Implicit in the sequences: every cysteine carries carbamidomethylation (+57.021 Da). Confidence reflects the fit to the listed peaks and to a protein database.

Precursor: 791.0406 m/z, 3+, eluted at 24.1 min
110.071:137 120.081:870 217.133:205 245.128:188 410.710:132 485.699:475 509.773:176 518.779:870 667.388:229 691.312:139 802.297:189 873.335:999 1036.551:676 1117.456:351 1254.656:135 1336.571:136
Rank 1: HEFDSADAPFFAPGSQGAAIHAK
Assignment confidence: fairly confident, 90%
Not ruled out: none found
PTMs: none | Molecular formula: C107H151N29O33 | Calculated mass: 2370.1029 Da | Error: -1.2 ppm | Share of listed intensity explained: 93% | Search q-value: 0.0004 | Measured neutral mass: 2370.100 Da
Fragment ions: 873.335 [b8+], 120.081 [immonium F], 518.779 [y11++], 1036.551 [y11+], 485.699 [b9++], 1117.456 [b10+], 667.388 [y7+], 217.133 [int. PF-CO], 802.297 [b7+], 245.128 [int. PF], 509.773 [y11-H2O++], 110.071 [immonium H], 1254.656 [y13+]

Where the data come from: The sample: material: biological traces on historical clothing; extract: SDS-PAGE single band, trypsin digest. Digestion was done with trypsin. Source instrument: Orbitrap Astral.